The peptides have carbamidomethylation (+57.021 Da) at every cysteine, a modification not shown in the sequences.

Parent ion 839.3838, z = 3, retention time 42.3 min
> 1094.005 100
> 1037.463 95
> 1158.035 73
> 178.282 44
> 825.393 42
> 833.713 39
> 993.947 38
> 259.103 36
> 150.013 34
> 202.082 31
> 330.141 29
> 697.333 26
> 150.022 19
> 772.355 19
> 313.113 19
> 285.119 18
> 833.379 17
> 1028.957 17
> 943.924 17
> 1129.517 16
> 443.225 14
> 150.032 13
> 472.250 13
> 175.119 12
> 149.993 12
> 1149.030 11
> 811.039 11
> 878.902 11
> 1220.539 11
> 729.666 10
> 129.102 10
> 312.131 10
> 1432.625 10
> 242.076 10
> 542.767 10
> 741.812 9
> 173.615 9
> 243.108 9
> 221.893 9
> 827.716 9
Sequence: SNGALSTEEREEEMKQMEVYR (confident, 99%)
Mods: none | Chemical formula: C102H166N30O40S2 | Monoisotopic mass: 2515.1319 Da | Intensity explained: 74% | Taxon: Homo sapiens
Fragment ions: y1 (175.12), y5 (697.33), y6 (825.39), y8++ (542.77), y13++ (878.90), y15++ (993.95), y16++ (1037.46), y17++ (1094.01), y18++ (1129.52), y19++ (1158.04), y19+++ (772.36), b2 (202.08), b3 (259.10), b4 (330.14), b5 (443.23), b13 (1432.63), y16-NH3++ (1028.96), y19-H2O++ (1149.03), b3-NH3 (242.08), b4-H2O (312.13), b4-NH3 (313.11), precursor-H2O+++ (833.38), precursor-NH3+++ (833.71), int. NGA (243.11)

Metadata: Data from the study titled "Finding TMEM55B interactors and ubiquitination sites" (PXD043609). The sample was obtained from Homo sapiens. The study asks how the lysosomal protein TMEM55B coordinates cellular responses to oxidative stress. GFP-tagged TMEM55B (wild type or the PPXY-motif mutant P66A) was immunoprecipitated from U2OS cells treated with or without sodium arsenite, and the interactors and ubiquitination sites of TMEM55B were identified by mass spectrometry. Sample conditions: strain: U2OS; material: cells; genotype: overexpression of TMEM55B-GFP; extract: GFP immunoprecipitation, gel bands. The protease here was trypsin. Spectra were recorded on Orbitrap Fusion Lumos using HCD fragmentation.